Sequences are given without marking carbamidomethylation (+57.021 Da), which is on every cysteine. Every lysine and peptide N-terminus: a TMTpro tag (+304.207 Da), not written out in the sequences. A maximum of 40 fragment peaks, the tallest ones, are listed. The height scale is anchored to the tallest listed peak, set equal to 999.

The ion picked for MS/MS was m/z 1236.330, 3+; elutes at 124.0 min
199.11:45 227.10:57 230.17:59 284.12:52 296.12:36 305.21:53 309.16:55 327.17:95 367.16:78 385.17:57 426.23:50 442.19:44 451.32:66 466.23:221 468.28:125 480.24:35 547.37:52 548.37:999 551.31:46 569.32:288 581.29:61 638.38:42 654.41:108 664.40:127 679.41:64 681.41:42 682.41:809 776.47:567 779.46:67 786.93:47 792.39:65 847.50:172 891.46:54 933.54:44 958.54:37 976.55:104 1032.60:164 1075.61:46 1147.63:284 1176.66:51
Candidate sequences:
1. YTLPPGVDPTQVSSSLSPEGTLTVEAPMPK	0.99
Modifications: only the fixed ones; Molecular formula: C153[13C]14H270N34[15N]4O53S; Share of listed intensity explained: 90%; Bond coverage: 15 of 29; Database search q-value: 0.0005; From protein: Heat shock protein beta-1 (HSPB1, P04792); Residues: 142-171; Protein's organism: Homo sapiens; Observed mass: 3705.968 Da; Order taken from the database: P5-G6, P9-L22
Assigned peaks: y2 = 548.37 | b3 = 682.41 | y4 = 776.47 | b2 = 569.32 | b8 = 1147.63 | int PPGVD = 466.23 | y5 = 847.50 | b7 = 1032.60 | b3-H2O = 664.40 | b1 = 468.28 | a3 = 654.41 | y6 = 976.55 | int PTQ = 327.17 | b4 = 779.46 | y1 = 451.32 | y3 = 679.41 | int PE = 227.10 | int PEGT = 385.17 | int PTQ-H2O = 309.16 | whole tag = 305.21 | int PEG = 284.12 | y8 = 1176.66 | int PTQV = 426.23 | b2-H2O = 551.31 | y7 = 1075.61 | int PT = 199.11 | int DPTQ = 442.19 | b6 = 933.54 | y6-H2O = 958.54

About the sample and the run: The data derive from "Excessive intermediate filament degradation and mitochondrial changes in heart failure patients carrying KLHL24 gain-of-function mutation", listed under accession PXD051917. The sample under study is from Homo sapiens. Proteins were proteolysed with trypsin. Peptides were fragmented with HCD and the spectra were recorded on Orbitrap Exploris 480.